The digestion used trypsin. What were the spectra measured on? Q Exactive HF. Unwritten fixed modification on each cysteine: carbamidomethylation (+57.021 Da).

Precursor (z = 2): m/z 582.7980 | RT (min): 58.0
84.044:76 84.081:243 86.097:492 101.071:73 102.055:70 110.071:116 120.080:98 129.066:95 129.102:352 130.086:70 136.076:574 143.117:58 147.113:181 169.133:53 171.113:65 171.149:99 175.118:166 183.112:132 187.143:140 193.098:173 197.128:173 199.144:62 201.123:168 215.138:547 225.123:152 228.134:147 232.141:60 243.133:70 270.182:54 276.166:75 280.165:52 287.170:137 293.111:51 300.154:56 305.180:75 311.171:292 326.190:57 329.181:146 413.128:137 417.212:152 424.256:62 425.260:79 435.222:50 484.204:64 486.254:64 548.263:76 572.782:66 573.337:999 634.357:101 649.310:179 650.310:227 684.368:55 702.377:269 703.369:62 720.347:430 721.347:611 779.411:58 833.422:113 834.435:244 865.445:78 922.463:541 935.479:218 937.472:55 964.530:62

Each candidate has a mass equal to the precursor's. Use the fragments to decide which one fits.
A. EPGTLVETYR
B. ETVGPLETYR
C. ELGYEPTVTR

It is C, ELGYEPTVTR.

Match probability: 99%
Marked peaks: {"84.04": "E-18 immonium", "86.10": "L/I immonium", "102.06": "a1", "136.08": "Y immonium", "175.12": "y1", "215.14": "a2", "225.12": "b2-18", "243.13": "b2", "276.17": "y2", "287.17": "y5^2+", "300.15": "b3", "573.34": "y5", "684.37": "y6-18", "702.38": "y6", "865.45": "y7", "922.46": "y8"}
Another precursor seems to contribute: GAVTIATNMAGR, 2+, precursor 581.31. Ions: b2 129.07, b3 228.13, y2 232.14, b4 329.18, y5 548.26, y6 649.31, y7 720.35, y8 833.42